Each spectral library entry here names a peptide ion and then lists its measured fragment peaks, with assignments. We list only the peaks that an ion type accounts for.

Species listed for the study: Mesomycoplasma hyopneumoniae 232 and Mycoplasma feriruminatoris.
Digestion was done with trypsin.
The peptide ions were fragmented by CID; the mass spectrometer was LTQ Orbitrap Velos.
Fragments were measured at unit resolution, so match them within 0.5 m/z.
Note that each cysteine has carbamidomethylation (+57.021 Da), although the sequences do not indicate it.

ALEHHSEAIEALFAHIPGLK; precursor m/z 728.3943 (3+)
414.26	81	y4
415.40	14	y4 iso1
438.44	36	b8^2
441.90	12	y8^2
494.78	37	b9^2
527.30	24	y5
533.92	13	y10^2
559.24	47	b10^2
585.92	8	b11-H2O^2
594.90	100	b11^2
624.34	56	y17^3
651.49	37	b12^2
664.46	27	y6
665.47	11	y6 iso1
690.70	10	y13^2
735.37	17	y7
760.54	19	b14^2
798.70	24	y15^2
829.04	38	b15^2
867.22	36	y16^2
875.50	20	b8
882.47	42	y8
883.59	25	y8 iso1
885.31	39	b16^2
962.80	12	b18^2
995.65	15	y9
1019.18	24	b19^2
1195.81	9	y11
Conf.: very high

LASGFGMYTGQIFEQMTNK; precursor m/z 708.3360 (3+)
362.23	14	y3
449.41	24	y7^2
476.26	9	b5 or y4-NH3
493.21	21	b10^2 or y4
506.01	17	y8^2
548.47	7	b11-H2O^2
557.59	8	b11^2
603.37	16	y5-H2O
614.03	22	b12^2
621.33	22	y5
622.45	8	y5 iso1
646.38	21	b7-H2O
647.48	11	b7-H2O iso1
649.02	13	y11^2
664.46	25	b7
665.48	8	b7 iso1
678.48	23	b13-H2O^2
730.64	29	y12^2
732.44	10	y6-H2O
750.38	45	y6
751.43	23	y6 iso1
796.01	8	y13^2
809.46	11	b8-H2O
824.59	14	y14^2
827.37	13	b8
879.54	7	y7-H2O
880.47	9	y7-NH3
881.44	22	b16^2
897.49	100	y7
898.50	32	y7 iso1
923.11	9	b17-H2O^2
928.61	9	b9
969.97	16	y17^2
980.27	8	b18-H2O^2
1010.68	20	y8
1095.59	11	b11-H2O
1113.59	48	b11
1114.64	14	b11 iso1
1226.67	21	b12
1227.65	16	b12 iso1
Conf.: very high

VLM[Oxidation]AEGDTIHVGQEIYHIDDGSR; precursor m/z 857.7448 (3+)
319.23	11	y3
360.06	6	b3
434.19	10	y4
549.26	10	y5
560.24	4	b5
662.33	11	y6
663.48	4	y6 iso1
695.58	18	y12^2
745.04	12	y13^2
787.37	100	y21^3
799.40	14	y7
800.39	7	y7 iso1
813.61	43	y14^2
825.02	34	y22^3
870.18	6	y15^2
920.73	27	y16^2
955.83	9	b17^2
962.50	15	y8
963.48	11	y8 iso1
978.21	15	y17^2
1006.77	100	y18^2
1062.26	16	y19-H2O^2
1069.76	11	b19^2
1071.24	54	y19^2
1075.51	5	y9
1083.68	4	b10
1106.81	93	y20^2
1127.23	10	b20^2
1180.32	46	y21^2
1389.70	8	y12
1390.68	6	y12 iso1
Conf.: very high

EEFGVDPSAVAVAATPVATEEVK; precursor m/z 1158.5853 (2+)
605.40	4	y5
676.45	6	y6
677.28	8	b6
872.46	70	y8
873.44	17	y8 iso1
932.41	9	b9
933.40	4	b9 iso1
955.54	3	y9-H2O
973.53	45	y9
974.50	18	y9 iso1
1013.48	7	b10-H2O
1026.58	5	y10-H2O
1031.48	22	b10
1032.51	8	b10 iso1
1044.56	42	y10
1045.55	24	y10 iso1
1084.53	6	b11-H2O
1097.67	5	y11-H2O
1102.48	12	b11
1103.59	4	b11 iso1
1115.59	100	y11
1116.61	53	y11 iso1
1173.63	3	a12
1183.67	7	b12-H2O
1201.56	28	b12
1202.62	12	b12 iso1
1214.70	34	y12
1215.66	19	y12 iso1
1254.65	5	b13-H2O
1272.72	12	b13
1273.70	4	b13 iso1
1285.76	73	y13
1286.74	44	y13 iso1
1325.66	4	b14-H2O
1343.66	14	b14
1344.62	9	b14 iso1
1384.84	23	y14
1385.91	11	y14 iso1
1426.68	6	b15-H2O
1427.71	6	b15-NH3
1444.69	14	b15
1445.71	11	b15 iso1
1455.83	6	y15
1456.89	4	y15 iso1
1639.96	39	y17
1640.98	42	y17 iso1
1754.91	19	y18
1756.01	14	y18 iso1
Conf.: very high

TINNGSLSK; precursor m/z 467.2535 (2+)
187.07	34	a2
215.06	15	b2
234.10	2	y2
360.24	2	y7^2
416.84	3	y8^2
491.27	5	y5
605.29	8	y6
606.35	2	y6 iso1
701.31	2	y7-H2O
702.31	7	y7-NH3
703.34	2	y7-NH3 iso1
719.35	100	y7
720.30	26	y7 iso1
Conf.: very high